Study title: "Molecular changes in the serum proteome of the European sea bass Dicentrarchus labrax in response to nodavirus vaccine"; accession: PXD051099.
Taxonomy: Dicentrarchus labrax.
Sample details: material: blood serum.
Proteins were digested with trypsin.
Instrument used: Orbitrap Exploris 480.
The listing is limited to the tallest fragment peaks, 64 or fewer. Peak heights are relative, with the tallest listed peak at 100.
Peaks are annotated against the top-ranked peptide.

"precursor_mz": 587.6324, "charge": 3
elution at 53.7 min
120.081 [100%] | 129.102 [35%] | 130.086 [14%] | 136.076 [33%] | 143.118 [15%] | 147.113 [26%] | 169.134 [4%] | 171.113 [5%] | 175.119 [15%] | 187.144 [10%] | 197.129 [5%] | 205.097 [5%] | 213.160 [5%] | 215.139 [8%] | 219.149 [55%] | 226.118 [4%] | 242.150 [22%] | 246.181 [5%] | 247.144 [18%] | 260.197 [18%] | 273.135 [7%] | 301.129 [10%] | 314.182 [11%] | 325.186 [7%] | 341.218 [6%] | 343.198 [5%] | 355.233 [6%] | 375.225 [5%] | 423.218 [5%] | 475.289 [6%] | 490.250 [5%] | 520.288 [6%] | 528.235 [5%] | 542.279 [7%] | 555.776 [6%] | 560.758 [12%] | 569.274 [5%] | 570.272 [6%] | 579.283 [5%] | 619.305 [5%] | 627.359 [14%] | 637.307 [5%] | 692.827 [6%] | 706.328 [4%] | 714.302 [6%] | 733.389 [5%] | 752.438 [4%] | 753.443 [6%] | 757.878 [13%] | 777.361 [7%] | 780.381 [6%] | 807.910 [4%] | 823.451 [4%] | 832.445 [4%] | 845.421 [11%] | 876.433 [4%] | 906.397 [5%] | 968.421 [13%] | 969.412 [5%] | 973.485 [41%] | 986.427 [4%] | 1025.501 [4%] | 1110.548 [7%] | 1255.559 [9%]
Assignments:
147.113 → y1 +K
260.197 → y2 +I
375.225 → y3 +D
490.250 → y4 +D
706.328 → y6 +TD
777.361 → y7 +A
876.433 → y8 +V
973.485 → y9 +P
1110.548 → y10 +H
555.776 → y10 2+
637.307 → y11 2+ +Y
757.878 → y13 2+ +IQ
247.144 → b2 +FV
129.102 → y1-H2O
130.086 → y1-NH3
692.827 → y12-NH3 2+
219.149 → a2
143.118 → internal VA-CO
169.134 → internal PV-CO
171.113 → internal VA
197.129 → internal PV
213.160 → internal VI
242.150 → internal IQ
273.135 → internal YH-CO
301.129 → internal YH
341.218 → internal VIQ
120.081 → immonium F
136.076 → immonium Y
ID: FVIQYHPVATDDDIK
Estimated probability: 99%
Intensity explained: 66%
Cleavages seen: 11 of 14
From protein: Fibronectin (fn1b, A0A8C4NUH6)
Position in protein: 1393-1407
Species: Dicentrarchus labrax
Observed mass: 1759.875 Da
Order not fixed by the main ion series: F1-V2, I3-Q4, T10-D11